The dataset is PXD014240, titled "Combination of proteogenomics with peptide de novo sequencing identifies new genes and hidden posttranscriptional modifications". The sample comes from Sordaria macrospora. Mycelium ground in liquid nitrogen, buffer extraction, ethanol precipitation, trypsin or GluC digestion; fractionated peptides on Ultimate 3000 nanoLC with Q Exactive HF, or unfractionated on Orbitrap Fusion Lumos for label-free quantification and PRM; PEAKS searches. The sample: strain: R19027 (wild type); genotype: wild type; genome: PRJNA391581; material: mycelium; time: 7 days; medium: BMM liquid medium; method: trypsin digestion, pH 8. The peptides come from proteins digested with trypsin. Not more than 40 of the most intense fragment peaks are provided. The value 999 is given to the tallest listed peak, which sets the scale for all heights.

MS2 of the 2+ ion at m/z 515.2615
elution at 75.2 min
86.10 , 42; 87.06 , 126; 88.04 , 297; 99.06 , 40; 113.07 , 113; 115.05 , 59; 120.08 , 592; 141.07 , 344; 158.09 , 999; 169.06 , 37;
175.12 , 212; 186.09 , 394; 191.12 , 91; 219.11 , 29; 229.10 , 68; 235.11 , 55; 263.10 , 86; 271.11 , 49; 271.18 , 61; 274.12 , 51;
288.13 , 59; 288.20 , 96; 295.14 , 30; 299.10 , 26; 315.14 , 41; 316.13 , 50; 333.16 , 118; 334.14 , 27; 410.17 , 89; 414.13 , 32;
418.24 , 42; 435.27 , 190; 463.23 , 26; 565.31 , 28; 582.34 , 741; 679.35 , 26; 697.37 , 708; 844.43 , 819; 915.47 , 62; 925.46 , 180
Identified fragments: 175.12 y_1 +R; 288.20 y_2 +L; 435.27 y_3 +F; 582.34 y_4 +F; 697.37 y_5 +D; 844.43 y_6 +F; 915.47 y_7 +A; 186.09 b_2 +NA; 333.16 b_3 +F; 271.18 y_2-NH3; 418.24 y_3-NH3; 565.31 y_4-NH3; 679.35 y_5-H2O; 169.06 b_2-NH3; 315.14 b_3-H2O; 316.13 b_3-NH3; 87.06 a_1; 158.09 a_2; 191.12 AF-CO internal; 219.11 AF internal; 235.11 FD-CO internal; 263.10 FD internal; 295.14 FF internal; 334.14 AFD internal; 410.17 FDF internal; 86.10 imm(L/I); 88.04 imm(D); 120.08 imm(F)
Matches:
1. NAFDFFLR | 99%
Modified residues: none | Theoretical neutral mass: 1028.5080 Da | Share of listed intensity explained: 85% | From protein: Aspartate--tRNA ligase, cytoplasmic (SMACR_00193, A0A8S9A0Y6) | Residues: 498-505 | Observed mass: 1028.508 Da | Peptide ends: one end was not made by the enzyme